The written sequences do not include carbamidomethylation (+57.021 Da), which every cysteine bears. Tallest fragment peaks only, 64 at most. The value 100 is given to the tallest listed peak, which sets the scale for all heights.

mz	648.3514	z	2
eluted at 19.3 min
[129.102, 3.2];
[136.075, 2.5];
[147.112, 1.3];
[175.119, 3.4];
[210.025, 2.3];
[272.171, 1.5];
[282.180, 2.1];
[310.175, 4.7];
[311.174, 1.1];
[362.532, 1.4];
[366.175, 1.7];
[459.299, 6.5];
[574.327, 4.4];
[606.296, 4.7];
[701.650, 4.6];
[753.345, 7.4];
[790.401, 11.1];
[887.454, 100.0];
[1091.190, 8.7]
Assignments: 175.119 y1, 459.299 y4, 574.327 y5, 790.401 y7, 887.454 y8, 310.175 b3, 282.180 a3
Shortlist:
- [-17.0265]-QVVVPTDDGKVR - 99%
Modified residues: cyclisation to pyroglutamate on the N-terminus
Formula: C56H94N16O19
Calculated monoisotopic mass: 1294.6881 Da
Precursor error: +0.1 ppm
Bonds covered: 6 of 11

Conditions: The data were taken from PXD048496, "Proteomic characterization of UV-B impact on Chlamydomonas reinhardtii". The material is from Chlamydomonas reinhardtii. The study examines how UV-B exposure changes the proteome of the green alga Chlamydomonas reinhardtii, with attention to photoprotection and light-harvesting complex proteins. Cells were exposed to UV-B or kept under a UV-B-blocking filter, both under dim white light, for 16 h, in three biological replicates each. Recorded for this sample: material: cells, membrane-enriched pellet; treatment: control (UV-B blocked); time: 16 h; medium: High Salt Medium. Peptides were produced with trypsin as the protease. Spectra from Q Exactive HF.